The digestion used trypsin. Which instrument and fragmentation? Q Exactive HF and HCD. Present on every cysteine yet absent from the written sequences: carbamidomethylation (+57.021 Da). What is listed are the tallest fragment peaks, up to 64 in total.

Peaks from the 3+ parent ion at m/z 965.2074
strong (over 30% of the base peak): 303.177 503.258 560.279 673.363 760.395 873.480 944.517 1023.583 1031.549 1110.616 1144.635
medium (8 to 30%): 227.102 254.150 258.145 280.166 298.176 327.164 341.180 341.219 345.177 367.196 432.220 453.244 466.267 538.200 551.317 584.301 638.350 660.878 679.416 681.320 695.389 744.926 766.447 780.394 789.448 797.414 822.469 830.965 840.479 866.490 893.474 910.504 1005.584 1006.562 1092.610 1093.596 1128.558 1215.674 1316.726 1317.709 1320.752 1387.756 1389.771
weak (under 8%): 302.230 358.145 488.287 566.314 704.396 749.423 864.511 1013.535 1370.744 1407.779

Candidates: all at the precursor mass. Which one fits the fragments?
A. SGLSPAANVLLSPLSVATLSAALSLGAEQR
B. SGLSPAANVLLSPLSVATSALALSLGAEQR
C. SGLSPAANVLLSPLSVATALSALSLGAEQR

Choose C, SGLSPAANVLLSPLSVATALSALSLGAEQR.

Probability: 0.99
Matched peaks: 258.15 (b3) | 280.17 (LSP-H2O internal) | 298.18 (LSP internal) | 303.18 (y2) | 327.16 (b4-H2O) | 345.18 (b4) | 432.22 (y3) | 453.24 (PAANV internal) | 503.26 (y4) | 560.28 (y5) | 584.30 (b7) | 673.36 (y6) | 681.32 (b8-NH3) | 760.40 (y7) | 780.39 (b9-NH3) | 797.41 (b9) | 873.48 (y8) | 893.47 (b10-NH3) | 910.50 (b10) | 944.52 (y9) | 1006.56 (b11-NH3) | 1013.54 (y10-H2O) | 1023.58 (b11) | 1031.55 (y10) | 1092.61 (b12-H2O) | 1093.60 (b12-NH3) | 1110.62 (b12) | 1144.64 (y11) | 1215.67 (y12) | 1316.73 (y13) | 1320.75 (b14) | 1387.76 (y14) | 1389.77 (b15-H2O) | 1407.78 (b15)